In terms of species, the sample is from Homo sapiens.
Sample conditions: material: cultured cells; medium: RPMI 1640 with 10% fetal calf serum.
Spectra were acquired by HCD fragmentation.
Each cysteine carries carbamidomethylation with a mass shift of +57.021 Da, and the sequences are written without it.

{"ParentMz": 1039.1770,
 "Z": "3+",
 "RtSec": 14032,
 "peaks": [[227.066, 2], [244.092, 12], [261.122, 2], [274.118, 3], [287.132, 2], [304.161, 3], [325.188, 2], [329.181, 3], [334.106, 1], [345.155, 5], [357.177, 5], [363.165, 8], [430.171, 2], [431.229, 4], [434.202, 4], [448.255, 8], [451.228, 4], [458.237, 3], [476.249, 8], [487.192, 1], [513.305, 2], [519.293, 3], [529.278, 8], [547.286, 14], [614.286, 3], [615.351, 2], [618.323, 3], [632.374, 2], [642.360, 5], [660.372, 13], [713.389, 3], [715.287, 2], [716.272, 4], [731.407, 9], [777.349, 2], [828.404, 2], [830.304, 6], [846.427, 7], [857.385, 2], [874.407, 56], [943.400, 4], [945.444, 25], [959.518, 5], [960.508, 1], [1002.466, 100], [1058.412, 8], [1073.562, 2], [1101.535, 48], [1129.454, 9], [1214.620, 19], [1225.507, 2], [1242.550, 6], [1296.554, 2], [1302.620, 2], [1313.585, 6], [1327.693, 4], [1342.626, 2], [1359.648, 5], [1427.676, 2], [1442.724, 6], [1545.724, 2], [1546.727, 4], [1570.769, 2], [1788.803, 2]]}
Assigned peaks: {"y2 +ER": 304.161, "y3 +F": 451.228, "y4 +Y": 614.286, "y5 +Y": 777.349, "y6 +P": 874.407, "y7 +A": 945.444, "y8 +G": 1002.466, "y9 +V": 1101.535, "y10 +L": 1214.620, "y11 +L": 1327.693, "y12 +D": 1442.724, "y13 +Q": 1570.769, "b4": 363.165, "b5 +I": 476.249, "b6 +A": 547.286, "b7 +L": 660.372, "b8 +A": 731.407, "b9 +D": 846.427, "b10 +L": 959.518, "b11 +N": 1073.562, "b13 +ND": 1302.620, "b14 +G": 1359.648, "b15 +W": 1545.724, "b17 +QD": 1788.803, "y2-NH3": 287.132, "y3-NH3": 434.202, "y6-NH3": 857.385, "b3-H2O": 274.118, "b4-H2O": 345.155, "b5-H2O": 458.237, "b6-H2O": 529.278, "b7-H2O": 642.360, "b8-H2O": 713.389, "b14-NH3": 1342.626, "a5": 448.255, "a6": 519.293, "a7": 632.374, "internal QD": 244.092, "internal PY": 261.122, "internal VGAP": 325.188, "internal GSAI": 329.181, "internal QDL": 357.177, "internal WQD": 430.171, "internal DGWQ": 487.192}
Call: FGSAIALADLNNDGWQDLLVGAPYYFER
Probability correct: 99%
Precursor mass error: +0.2 ppm; Matched intensity: 86%; Cleavages seen: 22 of 27; Protein: Integrin alpha-3 (ITGA3, P26006); Observed mass: 3114.509 Da; Residues whose order the peaks leave open: F1-A4, N12-D13, E27-R28